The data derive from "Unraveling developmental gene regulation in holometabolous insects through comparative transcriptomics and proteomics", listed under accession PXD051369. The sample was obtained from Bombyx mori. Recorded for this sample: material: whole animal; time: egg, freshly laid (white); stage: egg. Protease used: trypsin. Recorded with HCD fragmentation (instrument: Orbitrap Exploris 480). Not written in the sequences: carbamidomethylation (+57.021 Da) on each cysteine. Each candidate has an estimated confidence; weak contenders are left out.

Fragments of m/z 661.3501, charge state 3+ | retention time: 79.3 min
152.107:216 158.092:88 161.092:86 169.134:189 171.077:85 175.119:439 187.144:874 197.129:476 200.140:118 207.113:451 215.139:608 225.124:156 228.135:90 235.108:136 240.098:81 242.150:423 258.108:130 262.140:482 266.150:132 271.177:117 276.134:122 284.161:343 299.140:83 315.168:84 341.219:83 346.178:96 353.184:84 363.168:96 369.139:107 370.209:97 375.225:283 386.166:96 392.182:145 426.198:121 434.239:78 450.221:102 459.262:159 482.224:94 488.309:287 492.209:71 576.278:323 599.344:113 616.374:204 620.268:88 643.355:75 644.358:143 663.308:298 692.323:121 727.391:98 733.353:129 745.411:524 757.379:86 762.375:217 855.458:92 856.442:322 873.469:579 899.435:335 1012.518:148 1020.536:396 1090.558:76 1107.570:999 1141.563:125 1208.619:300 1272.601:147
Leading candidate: LQQVLQMEIHVSSQADR
Estimated probability: 0.90
Modified residues: none; Mass error: +11.8 ppm; Matched intensity: 23%; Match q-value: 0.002; Residues the ladder does not order: L1-Q2, L5-Q6, S13-D16
Fragment assignments:
152.107 216 ?
158.092 88 y1-NH3
161.092 86 ?
169.134 189 ?
171.077 85 ?
175.119 439 y1
187.144 874 ?
197.129 476 ?
200.140 118 ?
207.113 451 ?
215.139 608 ?
225.124 156 b2-NH3
228.135 90 ?
235.108 136 ?
240.098 81 ?
242.150 423 b2
258.108 130 ?
262.140 482 ?
266.150 132 ?
271.177 117 ?
276.134 122 ?
284.161 343 ?
299.140 83 ?
315.168 84 ?
341.219 83 int. QVL
346.178 96 ?
353.184 84 b3-NH3
363.168 96 ?
369.139 107 ?
370.209 97 b3
375.225 283 ?
386.166 96 ?
392.182 145 ?
426.198 121 ?
434.239 78 ?
450.221 102 y8²⁺
459.262 159 ?
482.224 94 ?
488.309 287 ?
492.209 71 ?
576.278 323 y5
599.344 113 ?
616.374 204 ?
620.268 88 ?
643.355 75 ?
644.358 143 ?
663.308 298 y6
692.323 121 y12-NH3²⁺
727.391 98 ?
733.353 129 ?
745.411 524 ?
757.379 86 y13²⁺
762.375 217 y7
855.458 92 ?
856.442 322 ?
873.469 579 ?
899.435 335 y8
1012.518 148 y9
1020.536 396 ?
1090.558 76 ?
1107.570 999 ?
1141.563 125 y10
1208.619 300 ?
1272.601 147 y11